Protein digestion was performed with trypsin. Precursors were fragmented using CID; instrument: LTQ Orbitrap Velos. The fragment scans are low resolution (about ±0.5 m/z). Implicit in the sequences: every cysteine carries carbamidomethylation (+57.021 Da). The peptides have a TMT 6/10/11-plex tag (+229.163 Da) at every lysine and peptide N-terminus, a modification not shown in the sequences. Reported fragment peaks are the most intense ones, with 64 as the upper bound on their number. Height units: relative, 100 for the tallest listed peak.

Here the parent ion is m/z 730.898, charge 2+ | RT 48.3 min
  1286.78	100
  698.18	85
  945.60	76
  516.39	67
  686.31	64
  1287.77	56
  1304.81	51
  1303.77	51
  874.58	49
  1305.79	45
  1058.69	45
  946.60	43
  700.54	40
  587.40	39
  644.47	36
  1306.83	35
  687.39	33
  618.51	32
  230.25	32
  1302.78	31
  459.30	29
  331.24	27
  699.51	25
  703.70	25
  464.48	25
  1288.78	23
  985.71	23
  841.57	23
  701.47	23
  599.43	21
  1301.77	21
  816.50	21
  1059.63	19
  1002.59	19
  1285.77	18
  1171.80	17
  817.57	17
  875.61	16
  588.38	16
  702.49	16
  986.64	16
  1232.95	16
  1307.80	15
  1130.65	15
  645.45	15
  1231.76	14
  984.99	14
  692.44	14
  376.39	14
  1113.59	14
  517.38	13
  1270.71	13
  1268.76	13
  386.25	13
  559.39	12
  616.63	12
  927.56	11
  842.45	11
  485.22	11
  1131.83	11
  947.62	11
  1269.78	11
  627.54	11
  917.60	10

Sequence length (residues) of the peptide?
11 residues long.

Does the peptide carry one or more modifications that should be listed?
None.

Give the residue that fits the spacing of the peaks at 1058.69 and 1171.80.
A difference of 113.11 is observed; it matches leucine or isoleucine (L/I), residue mass 113.08.

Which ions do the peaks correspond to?
1286.78 b10
945.60 b7
516.39 y4
1287.77 b10 isotope
874.58 y8
1058.69 b8
946.60 b7 isotope
587.40 b3
644.47 b4
459.30 b2
331.24 b1
816.50 b6
1059.63 b8 isotope
1002.59 y9
1171.80 b9
817.57 y7
875.61 y8 isotope
588.38 b3 isotope
1130.65 y10
645.45 y5
517.38 y4 isotope
1268.76 b10-H2O
386.25 y3-NH3
559.39 a3
927.56 b7-H2O
1131.83 y10 isotope
917.60 a7

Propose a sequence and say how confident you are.
TQQGATELLDR
Conf.: 99%

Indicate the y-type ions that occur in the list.
y4, y5, y7, y8, y9 and y10.

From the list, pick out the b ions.
b1, b2, b3, b4, b6, b7, b8, b9 and b10.

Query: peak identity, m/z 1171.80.
The signal at m/z 1171.80 is annotated b9: the first 9 residues (TQQGATELL), charge 1+.